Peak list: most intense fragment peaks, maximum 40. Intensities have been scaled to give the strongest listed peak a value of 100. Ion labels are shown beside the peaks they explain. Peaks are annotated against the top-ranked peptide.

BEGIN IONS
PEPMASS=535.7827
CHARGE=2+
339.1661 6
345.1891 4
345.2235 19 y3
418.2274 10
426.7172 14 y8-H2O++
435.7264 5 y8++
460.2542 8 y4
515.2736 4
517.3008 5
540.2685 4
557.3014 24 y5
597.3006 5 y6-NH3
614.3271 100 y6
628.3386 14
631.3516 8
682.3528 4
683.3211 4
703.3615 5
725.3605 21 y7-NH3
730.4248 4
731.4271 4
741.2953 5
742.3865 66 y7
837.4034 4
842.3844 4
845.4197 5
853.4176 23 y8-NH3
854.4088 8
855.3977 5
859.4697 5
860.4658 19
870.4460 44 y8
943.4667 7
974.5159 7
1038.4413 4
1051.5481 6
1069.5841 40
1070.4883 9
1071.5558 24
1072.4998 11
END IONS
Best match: SLQQGPDGLR (99%)
Modifications: none
Precursor error: -0.7 ppm
Intensity explained: 58%
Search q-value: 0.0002
From protein: TRIO and F-actin-binding protein (TRIOBP, Q9H2D6)
Residues the ladder does not order: S1-L2, G8-R10

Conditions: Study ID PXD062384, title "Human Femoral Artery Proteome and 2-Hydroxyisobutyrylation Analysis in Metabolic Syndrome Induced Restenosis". Taxon: Homo sapiens. The protein sample was treated with trypsin for digestion. The data come from timsTOF Pro. Fragment m/z values are singly charged equivalents where a charge could be assigned, and as recorded otherwise.